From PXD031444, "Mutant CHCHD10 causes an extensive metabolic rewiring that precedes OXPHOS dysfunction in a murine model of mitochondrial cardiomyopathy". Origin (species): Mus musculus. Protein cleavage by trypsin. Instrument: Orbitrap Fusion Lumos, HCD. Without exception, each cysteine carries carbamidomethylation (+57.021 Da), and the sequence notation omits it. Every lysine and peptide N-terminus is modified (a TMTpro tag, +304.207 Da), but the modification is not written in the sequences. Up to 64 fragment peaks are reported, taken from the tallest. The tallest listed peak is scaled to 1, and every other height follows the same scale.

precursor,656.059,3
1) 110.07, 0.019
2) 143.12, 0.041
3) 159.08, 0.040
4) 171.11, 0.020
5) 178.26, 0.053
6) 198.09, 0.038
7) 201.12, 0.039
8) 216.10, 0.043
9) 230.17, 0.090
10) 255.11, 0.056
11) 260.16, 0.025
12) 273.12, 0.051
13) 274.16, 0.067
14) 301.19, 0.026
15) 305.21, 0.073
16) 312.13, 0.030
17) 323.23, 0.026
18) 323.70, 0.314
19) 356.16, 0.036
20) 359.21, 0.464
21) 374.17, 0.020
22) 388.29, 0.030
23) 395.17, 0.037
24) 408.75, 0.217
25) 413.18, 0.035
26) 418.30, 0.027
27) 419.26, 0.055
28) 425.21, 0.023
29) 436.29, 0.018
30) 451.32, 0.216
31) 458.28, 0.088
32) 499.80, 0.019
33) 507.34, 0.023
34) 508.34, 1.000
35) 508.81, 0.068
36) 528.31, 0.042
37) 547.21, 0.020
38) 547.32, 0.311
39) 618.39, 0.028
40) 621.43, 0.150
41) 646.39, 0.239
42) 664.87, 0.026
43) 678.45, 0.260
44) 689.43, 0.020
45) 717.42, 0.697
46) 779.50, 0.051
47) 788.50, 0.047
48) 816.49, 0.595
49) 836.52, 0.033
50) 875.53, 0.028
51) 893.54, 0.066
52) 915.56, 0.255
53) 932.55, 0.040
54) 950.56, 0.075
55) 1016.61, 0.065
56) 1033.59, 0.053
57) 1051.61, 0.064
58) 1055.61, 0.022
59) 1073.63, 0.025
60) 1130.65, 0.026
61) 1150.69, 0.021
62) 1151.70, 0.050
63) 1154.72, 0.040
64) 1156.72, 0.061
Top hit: NQVAVVTGGGTGIGK
Chance of being right: 0.99
Mods: only the fixed ones
Theoretical neutral mass: 1965.1504 Da
Explained intensity: 70%
Fragment matches: 143.12 internal VA-CO, 159.08 internal TG, 171.11 internal VA, 198.09 internal TGG-H2O, 201.12 internal VT, 216.10 internal TGG, 273.12 internal TGGG, 305.21 whole tag, 419.26 b1, 451.32 y1, 508.34 y2, 547.32 b2, 618.39 a3, 621.43 y3, 646.39 b3, 678.45 y4, 689.43 a4, 717.42 b4, 779.50 y5, 788.50 a5, 816.49 b5, 836.52 y6, 875.53 y7-H2O, 893.54 y7, 915.56 b6, 932.55 y8-H2O, 950.56 y8, 1016.61 b7, 1033.59 y9-H2O, 1051.61 y9, 1055.61 b8-H2O, 1073.63 b8, 1130.65 b9, 1150.69 y10